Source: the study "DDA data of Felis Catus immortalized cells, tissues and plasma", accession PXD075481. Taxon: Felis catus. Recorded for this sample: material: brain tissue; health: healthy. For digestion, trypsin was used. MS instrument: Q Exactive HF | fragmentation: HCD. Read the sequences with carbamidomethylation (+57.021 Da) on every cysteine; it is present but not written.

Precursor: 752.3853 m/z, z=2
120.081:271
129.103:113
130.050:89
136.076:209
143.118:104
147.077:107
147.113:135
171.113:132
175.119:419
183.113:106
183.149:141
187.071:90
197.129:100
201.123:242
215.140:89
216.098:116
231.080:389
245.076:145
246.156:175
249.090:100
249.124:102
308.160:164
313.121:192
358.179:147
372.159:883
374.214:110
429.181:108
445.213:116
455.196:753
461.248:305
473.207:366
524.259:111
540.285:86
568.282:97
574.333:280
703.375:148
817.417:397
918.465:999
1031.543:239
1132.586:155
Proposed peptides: {"(-17.03)-QLM(+15.99)TLTNELSQAR": "very high"}
Elemental formula: C62H106N18O23S; Share of listed intensity explained: 75%; Bond coverage: 10 of 12; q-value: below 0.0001; Protein: FERM domain-containing protein (EZR, A0ABI7YBG6); Location: 530-542; Taxon: Felis catus; Order taken from the database: Q1-M3
Peak identities: 175.119 y1, 246.156 y2, 374.214 y3, 461.248 y4, 574.333 y5, 703.375 y6, 817.417 y7, 918.465 y8, 1031.543 y9, 1132.586 y10, 372.159 b3, 473.207 b4, 308.160 b3-64, 455.196 b4-18, 568.282 b5-18, 197.129 a2, 445.213 a4, 183.113 internal-LS-18, 201.123 internal-LS, 215.140 internal-TL, 216.098 internal-TN, 231.080 internal-M(+15.99)T-18, 249.090 internal-M(+15.99)T